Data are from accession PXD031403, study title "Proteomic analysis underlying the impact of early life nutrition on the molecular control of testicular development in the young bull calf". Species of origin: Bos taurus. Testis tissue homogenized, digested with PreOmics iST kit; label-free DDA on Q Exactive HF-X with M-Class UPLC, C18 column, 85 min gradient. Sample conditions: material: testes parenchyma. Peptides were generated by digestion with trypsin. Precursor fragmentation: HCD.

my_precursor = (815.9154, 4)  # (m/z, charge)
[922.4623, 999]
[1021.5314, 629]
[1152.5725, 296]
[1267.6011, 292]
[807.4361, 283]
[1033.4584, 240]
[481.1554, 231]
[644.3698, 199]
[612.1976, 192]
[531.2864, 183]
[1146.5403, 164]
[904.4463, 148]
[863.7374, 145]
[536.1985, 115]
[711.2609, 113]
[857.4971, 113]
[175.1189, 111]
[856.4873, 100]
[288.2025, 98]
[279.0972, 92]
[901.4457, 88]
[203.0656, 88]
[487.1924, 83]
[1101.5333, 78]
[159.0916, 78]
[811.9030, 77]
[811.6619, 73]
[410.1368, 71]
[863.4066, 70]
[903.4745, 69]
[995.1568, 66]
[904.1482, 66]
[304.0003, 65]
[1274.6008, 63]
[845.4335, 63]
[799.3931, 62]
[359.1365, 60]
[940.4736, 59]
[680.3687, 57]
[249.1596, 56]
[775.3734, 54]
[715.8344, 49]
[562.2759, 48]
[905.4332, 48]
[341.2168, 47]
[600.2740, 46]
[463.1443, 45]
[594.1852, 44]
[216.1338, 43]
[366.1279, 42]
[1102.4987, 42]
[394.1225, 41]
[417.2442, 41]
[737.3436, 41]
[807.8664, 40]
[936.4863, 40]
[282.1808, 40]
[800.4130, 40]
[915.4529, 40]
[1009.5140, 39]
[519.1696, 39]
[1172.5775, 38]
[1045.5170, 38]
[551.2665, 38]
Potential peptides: {"RVEELGDLAQAHIQQLSEAAGEDDHFLIR": "probable"}
Share of listed intensity explained: 9% | Backbone bonds with an ion: 7 of 28 | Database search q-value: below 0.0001 | Protein: RAB7A interacting MON1-CCZ1 complex subunit 1 (RIMOC1, E1BBG4) | Residues: 11-39 | Neutral mass: 3259.632 Da
Interpreted peaks: y1 at 175.1189, y2 at 288.2025, y9 2+ at 551.2665, b7 at 799.3931, prec-NH3 4+ at 811.6619, y7 at 915.4529, b17-NH3 2+ at 936.4863, b18 2+ at 1009.5140, y9 at 1101.5333, y10 at 1172.5775
Another precursor seems to contribute: SDYDMVDYLNELR/2 at m/z 816.87, with b2 at 203.0656, b3 at 366.1279, y3 at 417.2442, b4 at 481.1554, y4 at 531.2864, b5 at 612.1976, y5 at 644.3698, b6 at 711.2609, y6 at 807.4361, y7 at 922.4623, y8 at 1021.5314, y9 at 1152.5725, y10 at 1267.6011